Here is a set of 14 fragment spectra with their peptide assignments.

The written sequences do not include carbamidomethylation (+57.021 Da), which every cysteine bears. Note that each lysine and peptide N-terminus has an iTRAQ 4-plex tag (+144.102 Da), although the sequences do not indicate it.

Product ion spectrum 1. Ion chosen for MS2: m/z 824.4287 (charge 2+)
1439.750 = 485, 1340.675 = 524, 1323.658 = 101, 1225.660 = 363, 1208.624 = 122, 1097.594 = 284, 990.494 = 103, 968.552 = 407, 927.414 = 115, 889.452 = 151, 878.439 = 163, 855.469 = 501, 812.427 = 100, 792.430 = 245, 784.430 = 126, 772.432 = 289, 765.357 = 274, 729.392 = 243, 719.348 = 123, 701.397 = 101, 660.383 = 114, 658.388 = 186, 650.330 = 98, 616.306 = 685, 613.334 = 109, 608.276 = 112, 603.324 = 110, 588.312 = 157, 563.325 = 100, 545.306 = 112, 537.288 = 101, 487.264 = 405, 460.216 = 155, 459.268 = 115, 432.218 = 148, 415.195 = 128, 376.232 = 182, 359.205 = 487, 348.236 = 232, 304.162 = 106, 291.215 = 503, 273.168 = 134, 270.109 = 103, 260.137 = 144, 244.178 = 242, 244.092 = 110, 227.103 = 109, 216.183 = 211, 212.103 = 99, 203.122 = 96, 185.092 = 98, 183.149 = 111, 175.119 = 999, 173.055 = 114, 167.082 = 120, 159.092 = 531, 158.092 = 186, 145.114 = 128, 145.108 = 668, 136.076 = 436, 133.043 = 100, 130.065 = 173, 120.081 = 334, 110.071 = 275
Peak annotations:
175.119 → y1
304.162 → y2
432.218 → y3
545.306 → y4
658.388 → y5
772.432 → y6
244.178 → b1
359.205 → b2
487.264 → b3
616.306 → b4
729.392 → b5
158.092 → y1-NH3
415.195 → y3-NH3
855.469 → y7-CH4SO
968.552 → y8-CH4SO
1097.594 → y9-CH4SO
1225.660 → y10-CH4SO
1340.675 → y11-CH4SO
812.427 → b6-CH4SO
216.183 → a1
459.268 → a3
588.312 → a4
701.397 → a5
792.430 → parent-CH4SO^2
145.108 → whole tag
Hits:
1) VDQEIM(+15.99)NIIQER (0.99)

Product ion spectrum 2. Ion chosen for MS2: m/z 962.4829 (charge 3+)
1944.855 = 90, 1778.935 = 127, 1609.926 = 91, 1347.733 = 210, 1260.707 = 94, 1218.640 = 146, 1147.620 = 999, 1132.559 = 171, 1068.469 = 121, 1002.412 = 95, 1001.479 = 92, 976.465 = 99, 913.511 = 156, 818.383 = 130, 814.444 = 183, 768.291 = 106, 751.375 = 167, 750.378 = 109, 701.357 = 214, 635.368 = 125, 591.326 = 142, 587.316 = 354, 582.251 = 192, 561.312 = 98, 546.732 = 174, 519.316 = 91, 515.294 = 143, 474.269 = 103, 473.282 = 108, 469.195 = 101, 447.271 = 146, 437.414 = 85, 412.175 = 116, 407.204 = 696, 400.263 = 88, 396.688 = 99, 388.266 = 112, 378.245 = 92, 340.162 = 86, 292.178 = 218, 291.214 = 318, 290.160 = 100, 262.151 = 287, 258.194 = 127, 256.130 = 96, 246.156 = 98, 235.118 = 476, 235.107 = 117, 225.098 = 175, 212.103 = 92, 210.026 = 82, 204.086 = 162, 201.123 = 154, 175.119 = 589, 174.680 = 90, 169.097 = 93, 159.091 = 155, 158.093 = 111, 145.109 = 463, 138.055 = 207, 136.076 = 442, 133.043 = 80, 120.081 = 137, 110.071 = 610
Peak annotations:
175.119 → y1
262.151 → y2
587.316 → y5
701.357 → y6
814.444 → y7
913.511 → y8
1147.620 → y10
1260.707 → y11
1347.733 → y12
292.178 → b1
407.204 → b2
158.093 → y1-NH3
818.383 → b7-H2O
1068.469 → b9-H2O
169.097 → int(PA)
201.123 → int(SL)
212.103 → int(NP)
225.098 → int(HS)
235.118 → int(PH)
256.130 → int(PAS)
447.271 → int(LPHV)
561.312 → int(PHVIN)
110.071 → H immonium
120.081 → F immonium
136.076 → Y immonium
145.109 → whole tag
Hits:
1) FDPASSSYSLAMHSLPHVINPVESR (0.90)

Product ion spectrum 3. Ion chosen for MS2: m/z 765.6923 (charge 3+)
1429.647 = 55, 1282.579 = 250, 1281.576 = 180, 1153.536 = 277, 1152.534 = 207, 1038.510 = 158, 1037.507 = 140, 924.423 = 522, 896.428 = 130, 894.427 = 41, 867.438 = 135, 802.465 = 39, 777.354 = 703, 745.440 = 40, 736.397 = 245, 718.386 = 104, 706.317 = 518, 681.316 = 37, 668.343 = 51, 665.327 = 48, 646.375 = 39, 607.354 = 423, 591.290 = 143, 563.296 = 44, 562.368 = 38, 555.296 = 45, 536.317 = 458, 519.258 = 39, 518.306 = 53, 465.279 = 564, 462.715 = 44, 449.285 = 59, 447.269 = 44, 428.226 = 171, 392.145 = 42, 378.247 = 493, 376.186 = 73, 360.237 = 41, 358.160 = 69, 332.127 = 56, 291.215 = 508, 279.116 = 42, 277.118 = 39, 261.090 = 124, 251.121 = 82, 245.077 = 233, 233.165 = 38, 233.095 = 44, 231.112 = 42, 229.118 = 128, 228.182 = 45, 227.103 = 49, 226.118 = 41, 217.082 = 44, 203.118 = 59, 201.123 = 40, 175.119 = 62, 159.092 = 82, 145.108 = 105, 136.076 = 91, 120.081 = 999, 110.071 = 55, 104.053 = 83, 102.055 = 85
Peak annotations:
291.215 → y1
378.247 → y2
465.279 → y3
536.317 → y4
607.354 → y5
736.397 → y6
867.438 → y7
428.226 → b3
591.290 → b4
706.317 → b5
777.354 → b6
924.423 → b7
1037.507 → b8
1152.534 → b9
1281.576 → b10
360.237 → y2-H2O
447.269 → y3-H2O
518.306 → y4-H2O
718.386 → y6-H2O
563.296 → a4
896.428 → a7
201.123 → int(LD-CO)
217.082 → int(DE-CO)
227.103 → int(PE)
229.118 → int(LD)
233.095 → int(ME-CO)
245.077 → int(DE)
251.121 → int(FM-CO)
261.090 → int(ME)
277.118 → int(EF)
279.116 → int(FM)
332.127 → int(MEA)
358.160 → int(LDE)
376.186 → int(FLD)
392.145 → int(DEF)
102.055 → E immonium
104.053 → M immonium
120.081 → F immonium
136.076 → Y immonium
145.108 → whole tag
1038.510 → b8 M+1
1153.536 → b9 M+1
1282.579 → b10 M+1
Hits:
1) GPEYDAFLDEFMEAASSK (0.99)

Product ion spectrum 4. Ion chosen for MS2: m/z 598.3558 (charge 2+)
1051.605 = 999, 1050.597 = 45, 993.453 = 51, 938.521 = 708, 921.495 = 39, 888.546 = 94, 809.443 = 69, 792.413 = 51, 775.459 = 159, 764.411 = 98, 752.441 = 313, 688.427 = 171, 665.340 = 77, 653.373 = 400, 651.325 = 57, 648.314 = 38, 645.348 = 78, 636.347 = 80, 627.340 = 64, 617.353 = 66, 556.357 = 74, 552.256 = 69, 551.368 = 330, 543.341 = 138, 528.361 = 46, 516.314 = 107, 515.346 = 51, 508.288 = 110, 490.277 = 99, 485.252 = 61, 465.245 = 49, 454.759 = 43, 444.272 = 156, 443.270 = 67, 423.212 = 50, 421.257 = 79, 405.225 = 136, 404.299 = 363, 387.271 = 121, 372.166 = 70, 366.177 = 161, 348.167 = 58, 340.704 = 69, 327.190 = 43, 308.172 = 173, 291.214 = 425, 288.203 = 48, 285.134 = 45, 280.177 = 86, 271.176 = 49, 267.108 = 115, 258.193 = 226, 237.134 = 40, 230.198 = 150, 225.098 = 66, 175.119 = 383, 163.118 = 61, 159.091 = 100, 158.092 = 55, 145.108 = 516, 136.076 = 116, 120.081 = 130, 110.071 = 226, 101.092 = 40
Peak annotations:
175.119 → y1
288.203 → y2
387.271 → y3
516.314 → y4
653.373 → y5
327.190 → y5^2
752.441 → y6
938.521 → y7
258.193 → b1
444.272 → b2
543.341 → b3
340.704 → b4^2
809.443 → b5
405.225 → b5^2
454.759 → b6^2
158.092 → y1-NH3
271.176 → y2-NH3
636.347 → y5-NH3
921.495 → y7-NH3
230.198 → a1
515.346 → a3
237.134 → int(VH)
267.108 → int(HE)
348.167 → int(VHE-H2O)
366.177 → int(VHE)
423.212 → int(WVH)
465.245 → int(VHEV)
552.256 → int(WVHE)
110.071 → H immonium
159.091 → W immonium
145.108 → whole tag
Hits:
1) LWVHEVLR (0.99)

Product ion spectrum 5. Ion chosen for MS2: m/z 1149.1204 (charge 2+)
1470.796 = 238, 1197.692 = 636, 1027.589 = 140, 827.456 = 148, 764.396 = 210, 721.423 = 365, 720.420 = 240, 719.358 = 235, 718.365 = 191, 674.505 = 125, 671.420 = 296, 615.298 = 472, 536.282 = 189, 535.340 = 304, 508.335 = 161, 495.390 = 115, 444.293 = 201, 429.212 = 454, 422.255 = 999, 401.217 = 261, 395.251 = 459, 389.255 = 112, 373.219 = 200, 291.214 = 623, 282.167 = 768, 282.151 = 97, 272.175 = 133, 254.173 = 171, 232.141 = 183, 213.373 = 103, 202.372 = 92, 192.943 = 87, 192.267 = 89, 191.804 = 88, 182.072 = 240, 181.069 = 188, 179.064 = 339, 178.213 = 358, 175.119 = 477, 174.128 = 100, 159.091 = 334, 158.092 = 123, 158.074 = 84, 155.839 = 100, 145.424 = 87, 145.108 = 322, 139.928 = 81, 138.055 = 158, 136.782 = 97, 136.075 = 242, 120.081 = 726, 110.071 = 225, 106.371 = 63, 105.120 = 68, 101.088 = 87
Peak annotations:
175.119 → y1
671.420 → y6
1027.589 → y9
1197.692 → y11
1470.796 → y14
282.167 → b1
395.251 → b2
508.335 → b3
827.456 → b6
158.092 → y1-NH3
254.173 → a1
110.071 → H immonium
120.081 → F immonium
145.108 → whole tag
Hits:
1) HILGFDTGDAVLNEAAQILR (0.90)

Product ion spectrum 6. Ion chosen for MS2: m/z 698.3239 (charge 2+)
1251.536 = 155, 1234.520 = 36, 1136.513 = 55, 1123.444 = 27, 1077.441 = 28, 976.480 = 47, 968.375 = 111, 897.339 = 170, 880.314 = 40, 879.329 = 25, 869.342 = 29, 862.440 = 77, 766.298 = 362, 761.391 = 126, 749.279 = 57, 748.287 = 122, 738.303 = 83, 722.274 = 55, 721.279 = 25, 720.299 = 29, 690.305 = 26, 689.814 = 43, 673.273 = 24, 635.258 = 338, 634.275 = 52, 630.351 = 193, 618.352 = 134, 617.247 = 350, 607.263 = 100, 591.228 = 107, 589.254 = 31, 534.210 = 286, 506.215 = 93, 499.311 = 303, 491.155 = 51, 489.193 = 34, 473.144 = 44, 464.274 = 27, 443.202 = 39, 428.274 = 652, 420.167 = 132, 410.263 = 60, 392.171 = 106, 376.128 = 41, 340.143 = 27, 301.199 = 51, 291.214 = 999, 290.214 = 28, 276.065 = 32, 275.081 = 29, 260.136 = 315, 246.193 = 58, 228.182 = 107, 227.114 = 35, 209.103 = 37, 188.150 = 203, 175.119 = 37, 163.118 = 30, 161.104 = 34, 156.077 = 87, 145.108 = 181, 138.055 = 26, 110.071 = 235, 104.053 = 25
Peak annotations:
291.214 → y1
428.274 → y2
499.311 → y3
630.351 → y4
761.391 → y5
862.440 → y6
976.480 → y7
1136.513 → y8
260.136 → b1
420.167 → b2
534.210 → b3
635.258 → b4
766.298 → b5
897.339 → b6
968.375 → b7
410.263 → y2-H2O
617.247 → b4-H2O
748.287 → b5-H2O
879.329 → b6-H2O
880.314 → b6-NH3
392.171 → a2
506.215 → a3
607.263 → a4
738.303 → a5
869.342 → a6
689.814 → parent-NH3^2
209.103 → int(AH)
275.081 → int(CN)
340.143 → int(MAH)
376.128 → int(CNT)
104.053 → M immonium
110.071 → H immonium
145.108 → whole tag
Hits:
1) DCNTMMAHK (0.99)

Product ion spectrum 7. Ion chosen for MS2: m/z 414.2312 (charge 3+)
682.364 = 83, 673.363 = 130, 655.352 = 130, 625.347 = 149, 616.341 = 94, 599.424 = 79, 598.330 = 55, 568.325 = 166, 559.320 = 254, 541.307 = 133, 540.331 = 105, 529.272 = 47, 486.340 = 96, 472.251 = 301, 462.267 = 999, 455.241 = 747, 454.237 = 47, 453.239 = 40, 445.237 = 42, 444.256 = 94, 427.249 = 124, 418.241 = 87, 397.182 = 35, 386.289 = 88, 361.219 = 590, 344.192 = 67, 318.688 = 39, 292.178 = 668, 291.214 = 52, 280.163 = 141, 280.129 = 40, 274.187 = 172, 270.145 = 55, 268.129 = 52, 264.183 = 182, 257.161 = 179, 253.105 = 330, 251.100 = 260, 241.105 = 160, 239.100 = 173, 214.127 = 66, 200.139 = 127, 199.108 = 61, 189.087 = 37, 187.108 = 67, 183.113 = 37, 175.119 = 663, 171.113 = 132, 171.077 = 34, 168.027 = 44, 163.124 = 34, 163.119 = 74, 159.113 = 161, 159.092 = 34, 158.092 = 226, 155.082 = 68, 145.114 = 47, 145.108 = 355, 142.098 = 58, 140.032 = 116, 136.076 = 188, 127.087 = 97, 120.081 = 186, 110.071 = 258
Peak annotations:
175.119 → y1
274.187 → y2
361.219 → y3
462.267 → y4
559.320 → y5
280.163 → y5^2
616.341 → y6
673.363 → y7
292.178 → b1
455.241 → b2
568.325 → b3
625.347 → b4
682.364 → b5
158.092 → y1-NH3
257.161 → y2-NH3
344.192 → y3-NH3
444.256 → y4-H2O
445.237 → y4-NH3
541.307 → y5-H2O
598.330 → y6-H2O
655.352 → y7-H2O
264.183 → a1
427.249 → a2
540.331 → a3
127.087 → int(GP-CO)
155.082 → int(GP)
159.113 → int(SV-CO)
171.077 → int(TS-H2O)
171.113 → int(LG)
187.108 → int(SV)
189.087 → int(TS)
199.108 → int(PT)
120.081 → F immonium
136.076 → Y immonium
145.108 → whole tag
Hits:
1) FYLGGPTSVR (0.99)

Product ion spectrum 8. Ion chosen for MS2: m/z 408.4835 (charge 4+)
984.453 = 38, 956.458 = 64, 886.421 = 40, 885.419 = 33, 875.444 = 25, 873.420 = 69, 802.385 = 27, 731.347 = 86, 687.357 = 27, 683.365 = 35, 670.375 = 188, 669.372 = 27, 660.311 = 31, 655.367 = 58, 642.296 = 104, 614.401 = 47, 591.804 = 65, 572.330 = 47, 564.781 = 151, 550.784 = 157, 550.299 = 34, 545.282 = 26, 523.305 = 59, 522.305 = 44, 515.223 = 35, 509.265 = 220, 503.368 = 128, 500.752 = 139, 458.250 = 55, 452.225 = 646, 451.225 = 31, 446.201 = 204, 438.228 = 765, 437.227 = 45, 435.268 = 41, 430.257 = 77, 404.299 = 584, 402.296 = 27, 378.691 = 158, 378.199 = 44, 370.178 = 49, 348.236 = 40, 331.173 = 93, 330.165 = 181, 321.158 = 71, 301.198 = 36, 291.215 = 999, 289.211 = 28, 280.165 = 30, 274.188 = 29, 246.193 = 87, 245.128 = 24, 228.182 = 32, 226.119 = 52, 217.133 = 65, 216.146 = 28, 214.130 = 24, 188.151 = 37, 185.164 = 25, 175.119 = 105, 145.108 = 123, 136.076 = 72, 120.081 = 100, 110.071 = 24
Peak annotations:
291.215 → y1
404.299 → y2
503.368 → y3
216.146 → b1
331.173 → b2
446.201 → b3
330.165 → b5^2
378.691 → b6^2
452.225 → b7^2
500.752 → b8^2
564.781 → b9^2
274.188 → y1-NH3
614.401 → y4-NH3
642.296 → b5-NH3
321.158 → b5-H2O^2
370.178 → b6-NH3^2
886.421 → b7-NH3
188.151 → a1
214.130 → int(GR)
217.133 → int(PF-CO)
226.119 → int(PQ)
245.128 → int(PF)
458.250 → int(GRPF)
120.081 → F immonium
145.108 → whole tag
Hits:
1) ADDGRPFPQVIK (0.99)

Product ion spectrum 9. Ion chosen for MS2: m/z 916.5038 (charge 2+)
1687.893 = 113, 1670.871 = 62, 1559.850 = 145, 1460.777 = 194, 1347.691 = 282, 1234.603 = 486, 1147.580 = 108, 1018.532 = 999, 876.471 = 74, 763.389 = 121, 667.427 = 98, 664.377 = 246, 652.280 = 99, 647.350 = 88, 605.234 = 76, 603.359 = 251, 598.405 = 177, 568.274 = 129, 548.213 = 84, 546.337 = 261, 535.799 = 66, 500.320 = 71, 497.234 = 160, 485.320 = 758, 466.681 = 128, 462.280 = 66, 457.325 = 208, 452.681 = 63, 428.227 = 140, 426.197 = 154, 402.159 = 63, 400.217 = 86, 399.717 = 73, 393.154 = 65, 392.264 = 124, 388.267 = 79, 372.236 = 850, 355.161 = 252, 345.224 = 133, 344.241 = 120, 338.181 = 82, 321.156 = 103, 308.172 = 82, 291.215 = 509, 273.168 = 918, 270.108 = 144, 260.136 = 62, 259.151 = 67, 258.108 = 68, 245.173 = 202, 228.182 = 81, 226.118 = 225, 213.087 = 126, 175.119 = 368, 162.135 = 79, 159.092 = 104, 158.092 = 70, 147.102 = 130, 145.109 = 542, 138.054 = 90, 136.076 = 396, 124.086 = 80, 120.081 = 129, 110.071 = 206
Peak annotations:
175.119 → y1
338.181 → y2
664.377 → y6
1018.532 → y9
1147.580 → y10
1234.603 → y11
1347.691 → y12
1460.777 → y13
1559.850 → y14
273.168 → b1
372.236 → b2
485.320 → b3
598.405 → b4
158.092 → y1-NH3
321.156 → y2-NH3
647.350 → y6-NH3
667.427 → b5-H2O
245.173 → a1
344.241 → a2
457.325 → a3
226.118 → int(PQ)
258.108 → int(QE)
355.161 → int(EPQ)
426.197 → int(PQEA)
497.234 → int(PQEAA)
568.274 → int(PQEAAA)
136.076 → Y immonium
145.109 → whole tag
Hits:
1) QVLLSEPQEAAALYR (0.99)

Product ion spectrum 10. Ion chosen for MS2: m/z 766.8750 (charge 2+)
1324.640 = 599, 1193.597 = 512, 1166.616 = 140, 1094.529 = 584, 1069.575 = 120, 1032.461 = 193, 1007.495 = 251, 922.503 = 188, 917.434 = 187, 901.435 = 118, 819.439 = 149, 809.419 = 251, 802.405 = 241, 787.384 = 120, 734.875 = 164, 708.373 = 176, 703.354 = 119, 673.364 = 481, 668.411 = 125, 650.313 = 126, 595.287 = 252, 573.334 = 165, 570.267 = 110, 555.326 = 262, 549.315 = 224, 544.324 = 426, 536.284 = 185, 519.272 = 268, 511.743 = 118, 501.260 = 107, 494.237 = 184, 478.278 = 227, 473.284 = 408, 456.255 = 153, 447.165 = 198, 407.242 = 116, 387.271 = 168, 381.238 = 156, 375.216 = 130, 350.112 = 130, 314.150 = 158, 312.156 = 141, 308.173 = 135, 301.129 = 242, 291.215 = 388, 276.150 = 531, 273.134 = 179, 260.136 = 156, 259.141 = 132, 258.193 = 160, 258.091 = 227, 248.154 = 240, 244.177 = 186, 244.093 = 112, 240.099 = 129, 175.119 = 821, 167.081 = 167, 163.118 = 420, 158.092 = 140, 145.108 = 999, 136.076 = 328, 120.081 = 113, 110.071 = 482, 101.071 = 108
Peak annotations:
175.119 → y1
387.271 → y3
573.334 → y5
276.150 → b1
375.216 → b2
519.272 → b4
650.313 → b5
158.092 → y1-NH3
555.326 → y5-H2O
819.439 → y7-CH4SO
1007.495 → y9-CH4SO
1094.529 → y10-CH4SO
1193.597 → y11-CH4SO
501.260 → b4-H2O
248.154 → a1
734.875 → parent-CH4SO^2
136.076 → Y immonium
145.108 → whole tag
Hits:
1) MVSGMYM(+15.99)GELVR (0.98)

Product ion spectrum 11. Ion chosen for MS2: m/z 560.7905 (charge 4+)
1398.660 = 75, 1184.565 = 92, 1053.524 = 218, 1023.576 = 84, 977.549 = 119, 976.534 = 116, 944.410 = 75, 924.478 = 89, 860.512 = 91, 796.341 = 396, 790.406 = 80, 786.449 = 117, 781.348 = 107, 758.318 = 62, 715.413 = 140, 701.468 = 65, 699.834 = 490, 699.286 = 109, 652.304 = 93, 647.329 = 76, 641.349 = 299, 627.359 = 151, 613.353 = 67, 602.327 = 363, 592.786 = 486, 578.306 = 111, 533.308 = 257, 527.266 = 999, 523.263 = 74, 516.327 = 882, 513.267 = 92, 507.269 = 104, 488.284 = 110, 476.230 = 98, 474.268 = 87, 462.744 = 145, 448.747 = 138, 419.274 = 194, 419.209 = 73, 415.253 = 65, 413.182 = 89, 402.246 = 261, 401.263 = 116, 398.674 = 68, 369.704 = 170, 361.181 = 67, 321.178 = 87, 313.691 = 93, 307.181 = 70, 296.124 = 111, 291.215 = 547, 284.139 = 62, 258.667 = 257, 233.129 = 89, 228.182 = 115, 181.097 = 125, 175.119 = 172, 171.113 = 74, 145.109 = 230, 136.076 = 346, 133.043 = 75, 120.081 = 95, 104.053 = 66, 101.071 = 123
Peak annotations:
291.215 → y1
419.274 → y2
516.327 → y3
258.667 → y3^2
415.253 → b2
641.349 → b4
321.178 → b4^2
369.704 → b5^2
924.478 → b6
462.744 → b6^2
1053.524 → b7
527.266 → b7^2
1184.565 → b8
592.786 → b8^2
1398.660 → b10
699.834 → b10^2
401.263 → y2-H2O
402.246 → y2-NH3
627.359 → y4-NH3
613.353 → a4
284.139 → int(PW)
413.182 → int(EPW)
758.318 → int(PWEMVD)
101.071 → Q immonium
104.053 → M immonium
145.109 → whole tag
Hits:
1) RNPEPWEMVDPTQPQK (0.99)

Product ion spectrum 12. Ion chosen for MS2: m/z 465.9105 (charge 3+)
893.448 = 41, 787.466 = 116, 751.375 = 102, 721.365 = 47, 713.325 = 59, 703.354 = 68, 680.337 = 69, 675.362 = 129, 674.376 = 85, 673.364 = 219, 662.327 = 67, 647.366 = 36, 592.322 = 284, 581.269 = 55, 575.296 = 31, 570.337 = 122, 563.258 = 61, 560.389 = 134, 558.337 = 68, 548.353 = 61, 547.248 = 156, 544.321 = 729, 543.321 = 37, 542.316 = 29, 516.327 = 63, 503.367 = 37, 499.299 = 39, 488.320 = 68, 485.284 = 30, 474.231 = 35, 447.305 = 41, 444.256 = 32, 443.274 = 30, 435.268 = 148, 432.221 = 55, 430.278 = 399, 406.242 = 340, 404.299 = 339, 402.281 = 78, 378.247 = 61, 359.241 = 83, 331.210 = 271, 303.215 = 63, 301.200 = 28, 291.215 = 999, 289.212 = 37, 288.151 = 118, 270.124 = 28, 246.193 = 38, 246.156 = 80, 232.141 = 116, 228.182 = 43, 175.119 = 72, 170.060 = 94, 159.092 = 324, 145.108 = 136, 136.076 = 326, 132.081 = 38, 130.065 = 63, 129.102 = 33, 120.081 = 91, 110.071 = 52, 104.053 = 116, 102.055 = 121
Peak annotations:
291.215 → y1
406.242 → y2
592.322 → y3
721.365 → y4
232.141 → b1
331.210 → b2
430.278 → b3
544.321 → b4
675.362 → b5
575.296 → y3-NH3
288.151 → y3-NH3^2
703.354 → y4-H2O
303.215 → a2
402.281 → a3
516.327 → a4
647.366 → a5
102.055 → E immonium
104.053 → M immonium
159.092 → W immonium
145.108 → whole tag
Hits:
1) SVVNMEWDK (0.99)

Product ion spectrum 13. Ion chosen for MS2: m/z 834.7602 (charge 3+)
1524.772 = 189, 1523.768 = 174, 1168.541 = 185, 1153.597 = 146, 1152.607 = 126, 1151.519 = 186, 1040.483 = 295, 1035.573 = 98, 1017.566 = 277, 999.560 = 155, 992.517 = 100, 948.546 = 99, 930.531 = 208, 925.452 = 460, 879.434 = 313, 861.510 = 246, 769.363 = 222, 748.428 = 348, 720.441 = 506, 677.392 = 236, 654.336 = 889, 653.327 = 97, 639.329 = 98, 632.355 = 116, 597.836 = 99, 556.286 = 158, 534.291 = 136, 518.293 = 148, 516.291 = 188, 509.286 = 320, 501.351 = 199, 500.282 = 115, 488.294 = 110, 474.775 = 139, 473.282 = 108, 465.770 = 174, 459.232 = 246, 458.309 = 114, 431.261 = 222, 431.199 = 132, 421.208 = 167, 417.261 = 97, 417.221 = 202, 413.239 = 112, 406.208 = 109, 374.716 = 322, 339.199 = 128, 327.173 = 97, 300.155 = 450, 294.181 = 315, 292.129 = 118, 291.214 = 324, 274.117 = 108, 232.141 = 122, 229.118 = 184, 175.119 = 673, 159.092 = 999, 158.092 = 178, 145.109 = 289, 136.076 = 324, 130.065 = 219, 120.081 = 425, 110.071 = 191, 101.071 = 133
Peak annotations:
175.119 → y1
654.336 → y5
769.363 → y6
925.452 → y8
1040.483 → y9
1168.541 → y10
677.392 → b3
339.199 → b3^2
748.428 → b4
374.716 → b4^2
861.510 → b5
431.261 → b5^2
948.546 → b6
474.775 → b6^2
1035.573 → b7
518.293 → b7^2
158.092 → y1-NH3
1151.519 → y10-NH3
930.531 → b6-H2O
465.770 → b6-H2O^2
1017.566 → b7-H2O
509.286 → b7-H2O^2
274.117 → int(SW)
473.282 → int(KEA)
101.071 → Q immonium
120.081 → F immonium
159.092 → W immonium
145.109 → whole tag
Hits:
1) MKEALSSWLQDGVDGFQFR (0.99)

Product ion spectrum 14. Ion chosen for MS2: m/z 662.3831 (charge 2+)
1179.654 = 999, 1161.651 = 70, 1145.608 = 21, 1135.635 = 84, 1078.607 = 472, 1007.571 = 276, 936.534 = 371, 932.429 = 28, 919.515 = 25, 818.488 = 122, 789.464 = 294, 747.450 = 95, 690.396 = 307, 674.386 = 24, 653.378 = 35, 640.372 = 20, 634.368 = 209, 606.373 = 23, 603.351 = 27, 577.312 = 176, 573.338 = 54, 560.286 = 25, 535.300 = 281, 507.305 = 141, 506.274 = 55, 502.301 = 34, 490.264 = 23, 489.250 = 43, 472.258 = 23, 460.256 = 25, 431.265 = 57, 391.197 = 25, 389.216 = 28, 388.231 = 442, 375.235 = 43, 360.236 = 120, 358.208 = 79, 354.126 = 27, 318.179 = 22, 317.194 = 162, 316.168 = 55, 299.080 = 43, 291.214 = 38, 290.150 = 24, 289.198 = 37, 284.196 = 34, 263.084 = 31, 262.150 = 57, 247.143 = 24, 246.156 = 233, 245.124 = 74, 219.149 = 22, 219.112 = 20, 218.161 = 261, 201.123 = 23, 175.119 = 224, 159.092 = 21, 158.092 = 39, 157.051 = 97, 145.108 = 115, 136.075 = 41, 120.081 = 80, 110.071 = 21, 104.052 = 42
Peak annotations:
175.119 → y1
262.150 → y2
375.235 → y3
506.274 → y4
577.312 → y5
690.396 → y6
789.464 → y7
936.534 → y8
1007.571 → y9
1078.607 → y10
246.156 → b1
317.194 → b2
388.231 → b3
535.300 → b4
634.368 → b5
747.450 → b6
818.488 → b7
158.092 → y1-NH3
245.124 → y2-NH3
358.208 → y3-NH3
489.250 → y4-NH3
560.286 → y5-NH3
919.515 → y8-NH3
460.256 → y8-NH3^2
218.161 → a1
289.198 → a2
360.236 → a3
507.305 → a4
606.373 → a5
653.378 → parent-H2O^2
201.123 → int(LS)
219.112 → int(AF)
219.149 → int(FV-CO)
247.143 → int(FV)
284.196 → int(VLA)
290.150 → int(AAF)
316.168 → int(LAM)
318.179 → int(AFV)
389.216 → int(AAFV)
431.265 → int(AFVL)
104.052 → M immonium
120.081 → F immonium
145.108 → whole tag
Hits:
1) TAAFVLAMLSR (0.99)

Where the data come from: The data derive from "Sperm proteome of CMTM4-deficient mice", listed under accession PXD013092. organism=Mus musculus. Sample conditions: material: sperm; itraq mix: Cmtm4 knockout and wild type. Proteins were digested with trypsin. Which instrument? Q Exactive.